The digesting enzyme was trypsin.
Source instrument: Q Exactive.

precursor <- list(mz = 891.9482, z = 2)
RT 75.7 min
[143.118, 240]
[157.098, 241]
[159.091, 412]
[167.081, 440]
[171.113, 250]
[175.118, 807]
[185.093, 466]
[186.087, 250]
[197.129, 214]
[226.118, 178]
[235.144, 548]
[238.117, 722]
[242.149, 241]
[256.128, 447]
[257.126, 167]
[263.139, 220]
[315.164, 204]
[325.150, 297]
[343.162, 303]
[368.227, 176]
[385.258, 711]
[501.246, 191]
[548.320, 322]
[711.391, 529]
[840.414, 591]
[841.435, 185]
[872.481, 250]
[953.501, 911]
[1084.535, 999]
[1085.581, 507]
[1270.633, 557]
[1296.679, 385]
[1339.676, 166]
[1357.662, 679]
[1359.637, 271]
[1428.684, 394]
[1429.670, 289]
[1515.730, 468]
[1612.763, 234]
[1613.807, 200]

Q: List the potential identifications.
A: VAPSASWMLEYYPIR
Confidence: 99%
Not ruled out: nothing close

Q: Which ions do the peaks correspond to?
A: 143.118 -> a2; 157.098 -> internal-PS-CO; 159.091 -> Imm-W; 167.081 -> internal-PS-H2O; 171.113 -> b2; 175.118 -> y1; 185.093 -> internal-PS; 238.117 -> internal-APS-H2O; 256.128 -> internal-APS; 343.162 -> internal-PSAS; 368.227 -> y3-NH3; 385.258 -> y3; 548.320 -> y4; 711.391 -> y5; 840.414 -> y6; 953.501 -> y7; 1084.535 -> y8; 1270.633 -> y9; 1339.676 -> y10-H2O; 1357.662 -> y10; 1428.684 -> y11; 1515.730 -> y12; 1612.763 -> y13

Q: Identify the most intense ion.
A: It is y8 at m/z 1084.535: the last 8 residues (MLEYYPIR), charge 1+.

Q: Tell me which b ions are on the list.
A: b2.

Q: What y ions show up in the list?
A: y1, y3, y4, y5, y6, y7, y8, y9, y10, y11, y12 and y13.

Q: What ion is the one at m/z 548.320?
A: Ion y4 is the peak at m/z 548.320: the last 4 residues (YPIR), charge 1+.